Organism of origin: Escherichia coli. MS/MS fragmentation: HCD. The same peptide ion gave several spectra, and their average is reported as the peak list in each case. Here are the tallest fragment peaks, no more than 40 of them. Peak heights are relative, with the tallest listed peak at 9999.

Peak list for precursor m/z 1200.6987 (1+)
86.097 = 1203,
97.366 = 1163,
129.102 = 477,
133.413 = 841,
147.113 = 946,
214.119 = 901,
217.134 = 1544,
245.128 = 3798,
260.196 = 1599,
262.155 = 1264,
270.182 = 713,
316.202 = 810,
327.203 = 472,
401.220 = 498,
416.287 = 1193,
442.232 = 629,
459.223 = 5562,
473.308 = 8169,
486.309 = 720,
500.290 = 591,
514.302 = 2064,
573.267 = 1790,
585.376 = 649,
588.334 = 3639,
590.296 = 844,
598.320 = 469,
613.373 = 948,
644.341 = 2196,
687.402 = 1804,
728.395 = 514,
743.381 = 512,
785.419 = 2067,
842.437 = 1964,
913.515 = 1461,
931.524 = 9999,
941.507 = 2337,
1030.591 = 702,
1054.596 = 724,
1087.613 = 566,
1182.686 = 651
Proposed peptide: IGVPFVDGGVIK (confidence 99%)
Monoisotopic mass: 1199.6914 Da
Share of listed intensity explained: 86%
Bond coverage: 10 of 11
Protein's organism: Escherichia coli
Residues the ladder does not order: P4-F5
Annotation:
147.113,y1
260.196,y2
416.287,y4
473.308,y5
588.334,y6
687.402,y7
931.524,y9
1030.591,y10
1087.613,y11
270.182,b3
514.302,b5
613.373,b6
728.395,b7
785.419,b8
842.437,b9
941.507,b10
1054.596,b11
129.102,y1-H2O
913.515,y9-H2O
486.309,a5
585.376,a6
1182.686,precursor-H2O
214.119,int. GGV
217.134,int. PF-CO
245.128,int. PF
327.203,int. GGVI
401.220,int. GVPF
459.223,int. PFVD
573.267,int. PFVDGG
86.097,immonium L/I